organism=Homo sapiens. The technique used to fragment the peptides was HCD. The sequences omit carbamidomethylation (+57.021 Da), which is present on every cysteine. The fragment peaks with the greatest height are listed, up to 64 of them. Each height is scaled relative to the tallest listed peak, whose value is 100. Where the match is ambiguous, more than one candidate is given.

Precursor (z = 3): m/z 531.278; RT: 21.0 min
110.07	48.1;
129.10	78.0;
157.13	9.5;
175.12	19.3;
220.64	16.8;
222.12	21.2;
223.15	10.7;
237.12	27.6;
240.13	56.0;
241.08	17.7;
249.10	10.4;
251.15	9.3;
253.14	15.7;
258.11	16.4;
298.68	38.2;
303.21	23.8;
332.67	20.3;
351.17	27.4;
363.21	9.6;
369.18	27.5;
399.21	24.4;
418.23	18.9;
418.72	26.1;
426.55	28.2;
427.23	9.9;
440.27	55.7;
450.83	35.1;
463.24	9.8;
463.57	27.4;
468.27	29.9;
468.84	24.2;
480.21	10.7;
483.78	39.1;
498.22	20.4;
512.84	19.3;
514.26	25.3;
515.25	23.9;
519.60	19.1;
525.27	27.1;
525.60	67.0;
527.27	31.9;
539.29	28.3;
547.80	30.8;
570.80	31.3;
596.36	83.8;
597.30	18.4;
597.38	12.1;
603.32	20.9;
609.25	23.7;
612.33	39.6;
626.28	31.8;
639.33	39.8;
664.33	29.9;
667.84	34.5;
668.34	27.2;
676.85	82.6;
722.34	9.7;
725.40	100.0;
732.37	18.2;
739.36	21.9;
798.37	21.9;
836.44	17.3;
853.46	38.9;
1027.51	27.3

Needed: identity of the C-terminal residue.
Residue: lysine (K).

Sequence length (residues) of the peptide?
Number of residues: 13.

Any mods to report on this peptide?
Yes, modified as follows: cyclisation to pyroglutamate on the N-terminus.

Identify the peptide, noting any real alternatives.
{"[Gln->pyro-Glu]-QKEEQLQEGVHRK": "99%"}

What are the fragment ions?
303.21  y2
440.27  y3
220.64  y3(2+)
596.36  y5
298.68  y5(2+)
725.40  y6
363.21  y6(2+)
853.46  y7
427.23  y7(2+)
483.78  y8(2+)
547.80  y9(2+)
612.33  y10(2+)
676.85  y11(2+)
240.13  b2
369.18  b3
498.22  b4
626.28  b5
739.36  b6
129.10  y1-18
836.44  y7-17
418.23  y7-18(2+)
418.72  y7-17(2+)
539.29  y9-17(2+)
603.32  y10-18(2+)
667.84  y11-18(2+)
668.34  y11-17(2+)
222.12  b2-18
351.17  b3-18
480.21  b4-18
609.25  b5-17
525.27  p-18(3+)
525.60  p-17(3+)
258.11  internal EQ
110.07  immonium H

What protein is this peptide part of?
High affinity immunoglobulin gamma Fc receptor I (FCGR1A, P12314), residues 356 to 368 (shared; other genes: 1).